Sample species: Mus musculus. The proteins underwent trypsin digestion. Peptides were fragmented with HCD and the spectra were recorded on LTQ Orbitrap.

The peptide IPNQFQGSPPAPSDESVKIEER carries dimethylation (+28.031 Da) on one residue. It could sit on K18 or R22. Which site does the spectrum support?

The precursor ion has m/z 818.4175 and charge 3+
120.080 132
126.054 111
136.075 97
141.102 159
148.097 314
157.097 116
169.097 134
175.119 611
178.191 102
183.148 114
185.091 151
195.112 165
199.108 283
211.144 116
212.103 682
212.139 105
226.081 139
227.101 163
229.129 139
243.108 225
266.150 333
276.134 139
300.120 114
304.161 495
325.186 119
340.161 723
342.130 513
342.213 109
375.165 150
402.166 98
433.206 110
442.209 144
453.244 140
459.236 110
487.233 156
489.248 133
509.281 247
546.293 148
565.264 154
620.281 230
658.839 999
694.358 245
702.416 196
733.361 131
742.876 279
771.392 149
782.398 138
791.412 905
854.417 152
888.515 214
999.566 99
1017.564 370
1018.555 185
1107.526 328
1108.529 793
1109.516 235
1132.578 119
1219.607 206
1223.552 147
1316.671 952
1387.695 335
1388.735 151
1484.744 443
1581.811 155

There is a fit between y1 at 175.119, y2 at 304.161 and y4 at 546.293 and K18, and none between y1 at 175.119, y2 at 304.161 and y4 at 546.293 and R22. Assigned site K18: IPNQFQGSPPAPSDESVK[+28.0313]IEER.

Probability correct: 90%
Explained peaks: 120.080 is Imm-F, 141.102 is PA-CO internal, 157.097 is SP-CO internal, 169.097 is PA internal, 175.119 is y1, 183.148 is a2, 185.091 is SP internal, 195.112 is PP internal, 211.144 is b2, 212.103 is PN internal, 243.108 is NQ internal, 266.150 is PPA internal, 276.134 is QF internal, 300.120 is PSD internal, 304.161 is y2, 325.186 is b3, 340.161 is PNQ internal, 433.206 is y3, 453.244 is b4, 487.233 is PNQF internal, 509.281 is y8²⁺, 546.293 is y4, 565.264 is PPAPSD internal, 658.839 is y11²⁺, 694.358 is y12²⁺, 702.416 is y5, 742.876 is y13²⁺, 782.398 is y14-H2O²⁺, 791.412 is y14²⁺, 854.417 is b8-H2O, 888.515 is y7, 1017.564 is y8, 1132.578 is y9, 1219.607 is y10, 1316.671 is y11, 1387.695 is y12, 1484.744 is y13, 1581.811 is y14